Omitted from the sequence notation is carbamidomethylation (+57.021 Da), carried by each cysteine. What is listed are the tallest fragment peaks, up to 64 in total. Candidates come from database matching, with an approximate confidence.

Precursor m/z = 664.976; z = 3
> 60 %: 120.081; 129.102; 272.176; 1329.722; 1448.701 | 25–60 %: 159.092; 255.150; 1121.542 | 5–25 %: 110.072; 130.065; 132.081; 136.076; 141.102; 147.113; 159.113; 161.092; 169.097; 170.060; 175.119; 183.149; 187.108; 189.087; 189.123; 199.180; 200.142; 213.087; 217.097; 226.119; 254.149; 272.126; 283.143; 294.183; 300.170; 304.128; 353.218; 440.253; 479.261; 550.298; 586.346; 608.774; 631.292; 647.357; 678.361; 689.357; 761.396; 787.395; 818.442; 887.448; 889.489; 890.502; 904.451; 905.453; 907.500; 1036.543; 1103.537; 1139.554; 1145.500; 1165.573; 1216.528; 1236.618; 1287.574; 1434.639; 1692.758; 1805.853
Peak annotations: 175.119 is y1 +R, 631.292 is y4 +HEW[Trp->Kynurenin], 1145.500 is y9, 1216.528 is y10 +A, 608.774 is y10²⁺, 1287.574 is y11 +A, 1434.639 is y12 +F, 189.087 is b2 +TS, 161.092 is a2, 272.126 is int. VDG, 110.072 is imm H, 120.081 is imm F, 159.092 is imm W
Best hit: TSVDGVFAAGDVQDHEW[Trp->Kynurenin]R (confidence 0.40)

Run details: This sample is of Brachypodium distachyon origin. The sample: material: leaf; health: healthy; extract: co-immunoprecipitation eluate, in-gel trypsin digest. Protease used: trypsin. The mass spectrometer was Q Exactive HF. Multiply charged fragments may be listed at their singly charged m/z, since the data were charge-deconvoluted.